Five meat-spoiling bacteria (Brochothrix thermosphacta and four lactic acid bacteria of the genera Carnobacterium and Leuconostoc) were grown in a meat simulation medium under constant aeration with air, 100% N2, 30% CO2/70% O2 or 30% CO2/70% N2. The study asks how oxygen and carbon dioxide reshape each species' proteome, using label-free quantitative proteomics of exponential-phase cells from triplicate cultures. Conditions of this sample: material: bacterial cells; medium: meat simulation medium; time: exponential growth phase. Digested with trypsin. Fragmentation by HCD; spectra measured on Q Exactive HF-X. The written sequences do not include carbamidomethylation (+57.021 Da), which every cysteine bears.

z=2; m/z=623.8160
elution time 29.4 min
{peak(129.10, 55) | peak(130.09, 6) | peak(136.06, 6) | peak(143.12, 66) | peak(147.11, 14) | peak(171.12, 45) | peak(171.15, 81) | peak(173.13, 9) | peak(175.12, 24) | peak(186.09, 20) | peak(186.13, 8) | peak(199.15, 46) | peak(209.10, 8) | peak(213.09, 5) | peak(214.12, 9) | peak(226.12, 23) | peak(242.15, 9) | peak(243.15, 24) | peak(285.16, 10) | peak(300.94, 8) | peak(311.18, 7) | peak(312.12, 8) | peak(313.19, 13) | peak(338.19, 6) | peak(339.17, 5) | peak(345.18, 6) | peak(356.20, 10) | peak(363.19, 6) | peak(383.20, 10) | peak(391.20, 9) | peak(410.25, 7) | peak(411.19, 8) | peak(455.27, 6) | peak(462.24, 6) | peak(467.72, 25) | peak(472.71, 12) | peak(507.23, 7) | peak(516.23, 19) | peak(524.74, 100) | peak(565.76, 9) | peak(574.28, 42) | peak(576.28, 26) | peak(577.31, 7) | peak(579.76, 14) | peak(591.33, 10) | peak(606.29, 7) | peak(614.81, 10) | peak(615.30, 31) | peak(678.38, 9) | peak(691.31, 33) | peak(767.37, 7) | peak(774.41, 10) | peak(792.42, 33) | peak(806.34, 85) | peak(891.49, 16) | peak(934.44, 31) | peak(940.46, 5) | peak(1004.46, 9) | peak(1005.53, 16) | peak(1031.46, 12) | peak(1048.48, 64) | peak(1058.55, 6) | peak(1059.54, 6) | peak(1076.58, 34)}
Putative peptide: VVNKDDNASER
Confidence: near certain
Precursor mass error: +18.0 ppm
Matched intensity: 57%
Bond coverage: 9 of 10
Observed mass: 1245.617 Da
Peak labels: 175.12 (y1) | 391.20 (y3) | 462.24 (y4) | 576.28 (y5) | 691.31 (y6) | 806.34 (y7) | 934.44 (y8) | 467.72 (y8^2) | 1048.48 (y9) | 524.74 (y9^2) | 574.28 (y10^2) | 199.15 (b2) | 313.19 (b3) | 1031.46 (y9-17) | 516.23 (y9-17^2) | 565.76 (y10-17^2) | 171.15 (a2) | 614.81 (parent-18^2) | 615.30 (parent-17^2) | 186.09 (int(NA)) | 186.13 (int(VN-28)) | 214.12 (int(VN)) | 243.15 (int(NK))